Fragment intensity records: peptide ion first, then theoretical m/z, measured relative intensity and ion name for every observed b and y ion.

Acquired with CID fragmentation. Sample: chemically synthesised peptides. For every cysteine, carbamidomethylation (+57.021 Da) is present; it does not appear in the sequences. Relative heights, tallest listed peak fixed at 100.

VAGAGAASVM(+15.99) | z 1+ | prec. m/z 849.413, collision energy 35
265.122 <5> <y2+>
352.154 <7> <y3+>
356.193 <2> <b5+>
423.191 <29> <y4+>
427.230 <14> <b6+>
494.228 <7> <y5+>
498.267 <46> <b7+>
551.249 <25> <y6+>
585.299 <27> <b8+>
622.286 <14> <y7+>
679.308 <100> <y8+>
684.367 <97> <b9+>
750.345 <7> <y9+>

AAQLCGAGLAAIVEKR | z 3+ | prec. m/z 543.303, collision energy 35
271.140 <15> <b3+>
303.214 <6> <y2+>
384.224 <11> <b4+>
393.745 <2> <y7++>
432.257 <1> <y3+>
478.798 <13> <y9++>
514.317 <4> <y10++>
531.325 <5> <y4+>
622.843 <100> <y12++>
644.409 <2> <y5+>
679.385 <78> <y13++>
715.446 <4> <y6+>
743.414 <68> <y14++>
778.932 <2> <y15++>
786.483 <4> <y7+>

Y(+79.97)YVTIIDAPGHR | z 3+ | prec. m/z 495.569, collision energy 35
156.593 <1> <y2++>
175.119 <7> <y1+>
185.103 <4> <y3++>
233.630 <42> <y4++>
269.148 <26> <y5++>
312.178 <5> <y2+>
326.662 <10> <y6++>
369.199 <19> <y3+>
383.204 <17> <y7++>
407.100 <8> <b2+>
439.746 <11> <y8++>
466.252 <100> <y4+>
490.270 <2> <y9++>
506.169 <8> <b3+>
537.289 <16> <y5+>
539.804 <7> <y10++>
607.216 <12> <b4+>
621.336 <3> <y11++>
652.316 <41> <y6+>
655.794 <6> <b11++>
720.300 <47> <b5+>
765.400 <4> <y7+>
833.384 <6> <b6+>
878.484 <1> <y8+>
948.411 <19> <b7+>
1019.449 <3> <b8+>